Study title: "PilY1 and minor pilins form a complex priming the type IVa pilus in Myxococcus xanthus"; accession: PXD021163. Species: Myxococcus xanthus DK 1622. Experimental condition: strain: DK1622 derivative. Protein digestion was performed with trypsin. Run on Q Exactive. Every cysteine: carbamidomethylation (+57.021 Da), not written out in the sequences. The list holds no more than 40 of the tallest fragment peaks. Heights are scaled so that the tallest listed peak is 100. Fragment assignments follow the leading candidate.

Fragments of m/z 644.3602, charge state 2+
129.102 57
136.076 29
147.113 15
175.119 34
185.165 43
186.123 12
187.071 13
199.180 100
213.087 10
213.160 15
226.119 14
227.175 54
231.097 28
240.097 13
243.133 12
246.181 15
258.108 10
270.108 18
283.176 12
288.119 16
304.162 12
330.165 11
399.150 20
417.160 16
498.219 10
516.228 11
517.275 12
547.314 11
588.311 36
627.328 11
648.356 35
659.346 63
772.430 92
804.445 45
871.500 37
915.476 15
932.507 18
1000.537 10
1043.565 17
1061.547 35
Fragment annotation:
- y1-H2O, 129.102
- y1, 147.113
- a2, 199.180
- b2, 227.175
- y2, 246.181
- y5, 547.314
- y6, 648.356
- y8, 804.445
- y9-NH3, 915.476
- y9, 932.507
- y10, 1061.547
ID: LLEQGVTTAEVK - 99%
Modified residues: none; Molecular formula: C56H98N14O20; Precursor error: -1.8 ppm; Share of listed intensity explained: 39%; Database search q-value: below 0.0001; Taxon: Myxococcus xanthus; Residues the ladder does not order: G5-V6, T8-E10